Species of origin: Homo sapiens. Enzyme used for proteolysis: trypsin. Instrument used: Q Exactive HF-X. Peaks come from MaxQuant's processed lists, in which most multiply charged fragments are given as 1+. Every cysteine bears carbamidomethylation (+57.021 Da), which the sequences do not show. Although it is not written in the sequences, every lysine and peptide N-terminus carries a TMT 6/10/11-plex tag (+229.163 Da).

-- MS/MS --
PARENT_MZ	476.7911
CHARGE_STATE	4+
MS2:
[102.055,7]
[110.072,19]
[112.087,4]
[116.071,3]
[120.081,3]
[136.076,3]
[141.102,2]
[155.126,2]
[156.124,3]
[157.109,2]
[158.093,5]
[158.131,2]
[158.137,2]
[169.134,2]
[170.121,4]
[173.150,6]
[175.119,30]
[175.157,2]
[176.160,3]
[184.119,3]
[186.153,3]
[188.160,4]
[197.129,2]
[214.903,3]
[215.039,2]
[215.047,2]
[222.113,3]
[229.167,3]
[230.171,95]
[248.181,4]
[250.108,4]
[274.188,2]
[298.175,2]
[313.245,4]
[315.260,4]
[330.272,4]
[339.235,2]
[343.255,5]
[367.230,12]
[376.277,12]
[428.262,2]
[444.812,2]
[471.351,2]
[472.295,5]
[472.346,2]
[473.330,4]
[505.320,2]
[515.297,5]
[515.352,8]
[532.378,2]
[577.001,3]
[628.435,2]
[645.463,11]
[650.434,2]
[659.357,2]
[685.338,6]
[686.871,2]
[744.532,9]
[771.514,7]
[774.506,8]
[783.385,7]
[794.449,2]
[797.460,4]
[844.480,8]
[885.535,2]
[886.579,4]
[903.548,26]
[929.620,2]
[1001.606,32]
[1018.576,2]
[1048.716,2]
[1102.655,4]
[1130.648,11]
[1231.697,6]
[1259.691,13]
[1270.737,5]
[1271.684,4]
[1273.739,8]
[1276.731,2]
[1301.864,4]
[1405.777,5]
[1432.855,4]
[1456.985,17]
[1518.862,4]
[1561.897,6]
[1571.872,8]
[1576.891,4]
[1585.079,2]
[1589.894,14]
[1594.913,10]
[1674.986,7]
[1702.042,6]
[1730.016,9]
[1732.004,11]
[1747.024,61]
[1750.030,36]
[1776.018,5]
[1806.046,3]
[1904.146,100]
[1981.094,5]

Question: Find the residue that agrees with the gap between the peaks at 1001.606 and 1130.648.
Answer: The two peaks differ by 129.042; this matches glutamate (E), residue mass 129.043.

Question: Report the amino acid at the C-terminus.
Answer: R, that is, arginine.

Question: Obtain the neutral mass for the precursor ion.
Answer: With 1.00728 as the proton mass, (m/z − 1.00728) × 4 = 1903.135 Da.

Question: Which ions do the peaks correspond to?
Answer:
102.055  imm E
112.087  imm R-NH3
157.109  y1-H2O
158.093  y1-NH3
175.119  y1
230.171  tag ion
315.260  a1
343.255  b1
472.295  b2
515.352  y2-NH3
532.378  y2
628.435  y3-NH3
645.463  y3
659.357  internal EGKD
774.506  y4
885.535  y5-H2O
886.579  b4
903.548  y5
1001.606  b5
1018.576  y6
1102.655  a6
1130.648  b6
1231.697  a7
1259.691  b7
1432.855  y8
1561.897  y9
1904.146  precursor

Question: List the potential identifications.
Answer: IEGKDEEIKR (99%)

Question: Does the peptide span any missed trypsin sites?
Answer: Yes: after K4 and K9 (2 in all).

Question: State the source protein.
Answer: Leucine zipper protein 1 (LUZP1, Q86V48), residues 75 to 84.

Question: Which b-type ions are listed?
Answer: b1, b2, b4, b5, b6 and b7.

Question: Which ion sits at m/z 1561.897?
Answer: Peak m/z 1561.897 -> y9: the last 9 residues (EGKDEEIKR), charge 1+.